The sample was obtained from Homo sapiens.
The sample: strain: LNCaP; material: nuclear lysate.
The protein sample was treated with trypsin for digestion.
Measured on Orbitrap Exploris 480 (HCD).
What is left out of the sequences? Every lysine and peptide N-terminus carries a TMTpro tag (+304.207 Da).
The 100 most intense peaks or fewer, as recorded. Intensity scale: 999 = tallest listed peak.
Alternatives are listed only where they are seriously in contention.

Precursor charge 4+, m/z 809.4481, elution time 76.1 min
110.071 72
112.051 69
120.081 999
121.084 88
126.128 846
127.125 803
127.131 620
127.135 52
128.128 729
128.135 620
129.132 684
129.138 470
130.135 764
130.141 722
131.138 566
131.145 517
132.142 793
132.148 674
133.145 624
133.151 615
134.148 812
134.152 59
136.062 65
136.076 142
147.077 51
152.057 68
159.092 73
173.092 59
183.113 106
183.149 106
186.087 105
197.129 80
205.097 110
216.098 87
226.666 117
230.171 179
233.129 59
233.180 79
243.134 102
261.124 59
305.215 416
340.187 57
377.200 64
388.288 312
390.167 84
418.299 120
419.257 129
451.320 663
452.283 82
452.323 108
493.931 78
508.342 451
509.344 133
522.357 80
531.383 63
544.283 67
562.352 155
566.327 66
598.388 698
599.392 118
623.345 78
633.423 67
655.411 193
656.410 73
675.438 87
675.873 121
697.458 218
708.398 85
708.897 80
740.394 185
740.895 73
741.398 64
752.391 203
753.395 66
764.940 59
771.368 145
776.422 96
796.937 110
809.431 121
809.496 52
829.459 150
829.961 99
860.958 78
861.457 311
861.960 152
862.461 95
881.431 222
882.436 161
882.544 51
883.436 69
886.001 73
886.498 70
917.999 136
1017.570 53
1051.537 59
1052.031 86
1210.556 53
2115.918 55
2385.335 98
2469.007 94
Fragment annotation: 451.320 y1 +K; 598.388 y2 +F; 697.458 y3 +V; 882.544 y5 +GQ; 452.283 b1 +F; 771.368 b4 +GM[+15.9949]D; 675.873 b6^2+ +FK; 740.394 b7^2+ +E; 796.937 b8^2+ +I; 861.457 b9^2+ +E; 917.999 b10^2+ +L; 675.438 internal-KEI; 120.081 immonium F; 305.215 whole tag; 126.128 reporter; 127.125 reporter; 127.131 reporter; 127.135 reporter; 128.128 reporter; 128.135 reporter; 129.132 reporter; 129.138 reporter; 130.135 reporter; 130.141 reporter; 131.138 reporter; 131.145 reporter; 132.142 reporter; 132.148 reporter; 133.145 reporter; 133.151 reporter; 134.148 reporter; 134.152 reporter; 121.084 immonium F M+1; 452.323 y1 M+1; 599.392 y2 M+1; 740.895 b7^2+ M+1; 741.398 b7^2+ M+2; 861.960 b9^2+ M+1; 862.461 b9^2+ M+2
Peptide matches:
#1 FGM[+15.9949]DFKEIELIGSGGFGQVFK | 99%
Modified residues: oxidation on M3
Formula: C132[13C]21H235N27[15N]6O40S
Calculated mass: 3233.7616 Da
Precursor error: +0.5 ppm
Matched intensity: 72%
Neutral mass: 3233.763 Da
Order not shown by the fragments: G2-D4, F5-K6, I11-F16, G17-Q18